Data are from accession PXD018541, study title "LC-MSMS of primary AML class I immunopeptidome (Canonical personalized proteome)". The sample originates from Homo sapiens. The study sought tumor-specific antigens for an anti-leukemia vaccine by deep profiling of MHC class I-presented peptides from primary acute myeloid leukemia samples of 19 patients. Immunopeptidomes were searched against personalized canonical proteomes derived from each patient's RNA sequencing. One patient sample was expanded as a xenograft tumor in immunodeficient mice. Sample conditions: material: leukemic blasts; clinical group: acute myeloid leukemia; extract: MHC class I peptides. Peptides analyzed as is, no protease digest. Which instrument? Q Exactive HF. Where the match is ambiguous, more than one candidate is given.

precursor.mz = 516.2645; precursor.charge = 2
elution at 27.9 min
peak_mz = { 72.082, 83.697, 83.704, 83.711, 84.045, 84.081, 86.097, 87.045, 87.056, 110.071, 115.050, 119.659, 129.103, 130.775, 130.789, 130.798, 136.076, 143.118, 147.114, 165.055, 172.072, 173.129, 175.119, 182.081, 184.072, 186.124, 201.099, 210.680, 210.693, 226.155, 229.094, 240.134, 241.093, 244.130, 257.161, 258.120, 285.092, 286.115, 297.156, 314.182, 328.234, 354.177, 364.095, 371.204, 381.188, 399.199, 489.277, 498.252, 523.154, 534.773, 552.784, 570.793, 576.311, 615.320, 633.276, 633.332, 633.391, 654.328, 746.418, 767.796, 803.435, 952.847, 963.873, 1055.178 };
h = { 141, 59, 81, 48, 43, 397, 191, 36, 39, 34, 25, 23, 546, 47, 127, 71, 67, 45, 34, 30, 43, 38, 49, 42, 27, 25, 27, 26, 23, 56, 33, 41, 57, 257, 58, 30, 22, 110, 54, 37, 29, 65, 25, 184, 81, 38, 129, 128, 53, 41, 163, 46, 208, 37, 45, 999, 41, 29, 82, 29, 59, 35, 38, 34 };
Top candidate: unknown